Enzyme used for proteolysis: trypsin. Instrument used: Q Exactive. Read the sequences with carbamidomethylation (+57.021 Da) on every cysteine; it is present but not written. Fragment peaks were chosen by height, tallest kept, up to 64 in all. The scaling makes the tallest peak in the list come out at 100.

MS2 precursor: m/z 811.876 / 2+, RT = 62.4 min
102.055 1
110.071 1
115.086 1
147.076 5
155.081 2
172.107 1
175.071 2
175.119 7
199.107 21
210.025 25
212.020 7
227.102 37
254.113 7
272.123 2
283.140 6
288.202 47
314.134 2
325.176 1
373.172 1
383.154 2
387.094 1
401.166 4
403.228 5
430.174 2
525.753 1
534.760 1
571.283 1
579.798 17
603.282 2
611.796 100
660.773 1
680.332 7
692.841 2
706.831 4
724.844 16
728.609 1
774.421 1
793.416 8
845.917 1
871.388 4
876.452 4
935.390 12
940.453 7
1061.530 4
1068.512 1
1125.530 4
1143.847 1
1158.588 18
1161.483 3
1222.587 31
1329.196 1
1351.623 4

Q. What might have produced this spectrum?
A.
- SSPEPGQM[Oxidation]LNYDLR (0.99)

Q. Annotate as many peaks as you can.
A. 175.12: y_1, 288.20: y_2, 403.23: y_3, 680.33: y_5, 793.42: y_6, 940.45: y_7, 1068.51: y_8, 534.76: y_8^2+, 1125.53: y_9, 1222.59: y_10, 611.80: y_10^2+, 1351.62: y_11, 724.84: y_12^2+, 175.07: b_2, 272.12: b_3, 401.17: b_4, 876.45: y_7-CH4SO, 525.75: y_8-H2O^2+, 1061.53: y_9-CH4SO, 1158.59: y_10-CH4SO, 579.80: y_10-CH4SO^2+, 603.28: y_10-NH3^2+, 692.84: y_12-CH4SO^2+, 254.11: b_3-H2O, 383.15: b_4-H2O, 147.08: a_2, 373.17: a_4, 155.08: internal-PG, 199.11: internal-PE-CO, 227.10: internal-PE, 283.14: internal-PGQ, 314.13: internal-SPE, 430.17: internal-PGQM[Oxidation], 102.06: Imm-E

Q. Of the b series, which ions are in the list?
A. b2, b3 and b4.